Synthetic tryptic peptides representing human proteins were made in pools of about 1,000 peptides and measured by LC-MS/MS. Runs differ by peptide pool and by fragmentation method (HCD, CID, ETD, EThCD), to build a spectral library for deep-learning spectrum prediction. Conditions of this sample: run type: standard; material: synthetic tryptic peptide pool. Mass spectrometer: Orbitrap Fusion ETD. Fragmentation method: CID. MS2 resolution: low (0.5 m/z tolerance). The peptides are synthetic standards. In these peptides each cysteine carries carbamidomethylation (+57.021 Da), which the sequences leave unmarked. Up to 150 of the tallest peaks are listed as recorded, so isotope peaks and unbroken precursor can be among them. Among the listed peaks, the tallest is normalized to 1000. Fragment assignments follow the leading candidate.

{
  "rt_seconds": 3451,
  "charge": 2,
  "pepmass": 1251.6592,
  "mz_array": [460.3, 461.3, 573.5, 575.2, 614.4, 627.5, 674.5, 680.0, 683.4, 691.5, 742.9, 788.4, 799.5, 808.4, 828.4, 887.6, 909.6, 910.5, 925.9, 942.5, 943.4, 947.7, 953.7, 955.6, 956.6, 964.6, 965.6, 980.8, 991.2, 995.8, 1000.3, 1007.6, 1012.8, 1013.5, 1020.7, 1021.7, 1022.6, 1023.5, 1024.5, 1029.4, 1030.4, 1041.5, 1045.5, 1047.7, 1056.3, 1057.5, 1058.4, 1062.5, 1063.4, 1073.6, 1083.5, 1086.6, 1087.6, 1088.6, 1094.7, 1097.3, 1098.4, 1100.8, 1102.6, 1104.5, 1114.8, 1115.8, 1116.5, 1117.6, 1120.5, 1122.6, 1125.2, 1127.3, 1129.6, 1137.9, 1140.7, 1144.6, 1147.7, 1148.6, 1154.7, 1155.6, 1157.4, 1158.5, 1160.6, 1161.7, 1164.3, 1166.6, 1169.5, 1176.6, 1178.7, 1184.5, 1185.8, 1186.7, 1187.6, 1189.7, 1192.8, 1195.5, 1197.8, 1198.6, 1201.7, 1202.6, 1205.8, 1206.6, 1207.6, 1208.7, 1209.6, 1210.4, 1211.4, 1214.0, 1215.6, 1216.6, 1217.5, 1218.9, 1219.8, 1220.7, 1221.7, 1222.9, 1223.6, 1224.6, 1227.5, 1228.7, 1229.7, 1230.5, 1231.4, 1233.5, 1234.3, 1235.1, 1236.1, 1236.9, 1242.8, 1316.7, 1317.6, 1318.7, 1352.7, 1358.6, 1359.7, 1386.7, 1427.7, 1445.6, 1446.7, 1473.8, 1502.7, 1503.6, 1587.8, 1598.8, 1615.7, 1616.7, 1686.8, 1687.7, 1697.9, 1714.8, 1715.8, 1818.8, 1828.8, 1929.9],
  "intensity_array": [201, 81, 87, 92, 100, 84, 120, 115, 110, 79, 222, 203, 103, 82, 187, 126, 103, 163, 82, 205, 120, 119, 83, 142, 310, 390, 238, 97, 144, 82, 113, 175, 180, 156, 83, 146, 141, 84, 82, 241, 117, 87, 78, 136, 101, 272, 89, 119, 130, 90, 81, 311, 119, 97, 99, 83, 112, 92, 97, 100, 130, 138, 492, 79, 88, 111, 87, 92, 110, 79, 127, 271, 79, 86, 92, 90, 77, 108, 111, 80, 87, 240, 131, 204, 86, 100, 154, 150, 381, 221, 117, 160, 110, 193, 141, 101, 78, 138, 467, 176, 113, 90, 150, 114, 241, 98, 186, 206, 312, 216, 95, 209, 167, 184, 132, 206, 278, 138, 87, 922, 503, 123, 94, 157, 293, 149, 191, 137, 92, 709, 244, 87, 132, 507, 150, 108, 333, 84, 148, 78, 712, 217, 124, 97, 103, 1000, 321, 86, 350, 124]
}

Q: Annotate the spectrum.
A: 460.3 -> y4+, 573.5 -> y5+, 674.5 -> y6+, 788.4 -> y7+, 887.6 -> y8+, 1057.5 -> y10+, 1144.6 -> y11+, 1386.7 -> y13+, 1473.8 -> y14+, 964.6 -> y18++, 575.2 -> b4+, 828.4 -> b6+, 942.5 -> b7+, 1029.4 -> b8+, 1116.5 -> b9+, 1358.6 -> b11+, 1445.6 -> b12+, 1502.7 -> b13+, 1615.7 -> b14+, 1714.8 -> b15+, 1828.8 -> b16+, 1929.9 -> b17+, 1098.4 -> b9-H2O+, 1227.5 -> b10-H2O+, 1598.8 -> b14-NH3+, 1217.5 -> a10+, 1242.8 -> parent-H2O++, 943.4 -> b7+ M+1, 1030.4 -> b8+ M+1, 1058.4 -> y10+ M+1, 1117.6 -> b9+ M+1, 1359.7 -> b11+ M+1, 1446.7 -> b12+ M+1, 1503.6 -> b13+ M+1, 1616.7 -> b14+ M+1, 1715.8 -> b15+ M+1

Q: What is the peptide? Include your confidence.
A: {"(pyro)-QYWNPRNSSELSGLVNTISILK": "secure"}

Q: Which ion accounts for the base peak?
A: What appears at m/z 1714.8 is b15+, namely the first 15 residues (QYWNPRNSSELSGLV), charge 1+.

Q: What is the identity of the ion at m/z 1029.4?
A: You are looking at b8+ at m/z 1029.4, which corresponds to the first 8 residues (QYWNPRNS), charge 1+.

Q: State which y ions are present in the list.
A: y4, y5, y6, y7, y8, y10, y11, y13, y14 and y18.

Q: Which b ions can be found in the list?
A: b4, b6, b7, b8, b9, b11, b12, b13, b14, b15, b16 and b17.